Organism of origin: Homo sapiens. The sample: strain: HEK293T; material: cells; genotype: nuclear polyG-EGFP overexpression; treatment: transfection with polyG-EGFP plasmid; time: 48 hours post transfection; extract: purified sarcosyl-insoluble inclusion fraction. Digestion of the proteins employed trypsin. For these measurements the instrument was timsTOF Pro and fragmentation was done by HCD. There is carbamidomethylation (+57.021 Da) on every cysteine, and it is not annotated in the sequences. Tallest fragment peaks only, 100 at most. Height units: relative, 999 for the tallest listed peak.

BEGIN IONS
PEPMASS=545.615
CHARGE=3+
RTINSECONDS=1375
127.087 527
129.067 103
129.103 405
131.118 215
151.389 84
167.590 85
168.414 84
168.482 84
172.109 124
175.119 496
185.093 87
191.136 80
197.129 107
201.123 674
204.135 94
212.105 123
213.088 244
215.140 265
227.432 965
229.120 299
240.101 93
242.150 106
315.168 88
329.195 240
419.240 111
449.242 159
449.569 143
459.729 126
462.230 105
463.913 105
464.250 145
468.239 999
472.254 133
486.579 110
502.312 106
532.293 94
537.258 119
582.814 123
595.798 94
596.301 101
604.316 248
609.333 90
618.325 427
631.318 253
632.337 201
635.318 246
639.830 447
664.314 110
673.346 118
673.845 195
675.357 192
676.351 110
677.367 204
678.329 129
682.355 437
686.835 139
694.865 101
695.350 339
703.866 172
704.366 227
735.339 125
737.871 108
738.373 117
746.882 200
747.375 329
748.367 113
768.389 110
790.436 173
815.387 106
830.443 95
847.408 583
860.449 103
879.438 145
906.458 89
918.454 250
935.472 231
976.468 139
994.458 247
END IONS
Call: no reliable match
Neutral mass: 1633.823 Da